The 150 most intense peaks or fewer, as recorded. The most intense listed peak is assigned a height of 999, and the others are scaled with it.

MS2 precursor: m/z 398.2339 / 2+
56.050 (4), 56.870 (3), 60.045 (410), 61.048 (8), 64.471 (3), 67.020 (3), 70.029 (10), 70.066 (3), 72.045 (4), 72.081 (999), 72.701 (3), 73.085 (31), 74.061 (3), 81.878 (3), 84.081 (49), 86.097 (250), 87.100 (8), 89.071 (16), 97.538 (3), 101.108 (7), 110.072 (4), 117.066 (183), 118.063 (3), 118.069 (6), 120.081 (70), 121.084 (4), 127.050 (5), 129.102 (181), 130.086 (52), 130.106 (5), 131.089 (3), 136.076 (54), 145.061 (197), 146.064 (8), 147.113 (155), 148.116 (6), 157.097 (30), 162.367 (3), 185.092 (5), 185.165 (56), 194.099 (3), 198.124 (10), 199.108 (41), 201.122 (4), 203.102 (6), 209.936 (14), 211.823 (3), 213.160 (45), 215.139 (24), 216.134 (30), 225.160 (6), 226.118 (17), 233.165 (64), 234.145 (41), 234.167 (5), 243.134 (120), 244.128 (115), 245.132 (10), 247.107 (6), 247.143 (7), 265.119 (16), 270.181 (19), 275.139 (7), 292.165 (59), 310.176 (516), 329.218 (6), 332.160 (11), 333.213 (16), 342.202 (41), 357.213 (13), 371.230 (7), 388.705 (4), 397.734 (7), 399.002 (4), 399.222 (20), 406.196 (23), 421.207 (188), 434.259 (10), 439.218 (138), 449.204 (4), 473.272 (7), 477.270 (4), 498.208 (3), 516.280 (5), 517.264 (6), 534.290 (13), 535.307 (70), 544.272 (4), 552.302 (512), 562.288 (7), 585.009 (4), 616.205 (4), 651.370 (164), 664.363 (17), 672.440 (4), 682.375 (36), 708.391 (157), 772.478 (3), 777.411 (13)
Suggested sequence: LFTTVSK
Est. probability: 99%
Mods: none
Theoretical neutral mass: 794.4538 Da
Precursor mass error: -0.7 ppm
Bond coverage: 6 of 6
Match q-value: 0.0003
Fragment ions: imm. S 60.045, imm. S M+1 61.048, imm. V 72.081, imm. V M+1 73.085, imm. T 74.061, imm. K-NH3 84.081, imm. L/I 86.097, imm. L/I M+1 87.100, imm. K 101.108, imm. F 120.081, imm. F M+1 121.084, y1-H2O 129.102, y1-NH3 130.086, y1-H2O M+1 130.106, y1-NH3 M+1 131.089, y1 147.113, y1 M+1 148.116, y2-H2O 216.134, a2 233.165, y2 234.145, a2 M+1 234.167, y3 333.213, y4 434.259, y5 535.307, y6-H2O 664.363, y6 682.375

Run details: The sample under study is from Nitrososphaera viennensis EN76. The sample: strain: EN76; material: membrane fraction; medium: freshwater medium with ammonium chloride and pyruvate; setting: continuous bioreactor culture; extract: n-dodecyl-beta-D-maltoside solubilised membrane proteins, gel bands. Enzymatic digestion was performed using trypsin. Spectra from Q Exactive HF. Note that fragments of known charge are reported as if singly charged.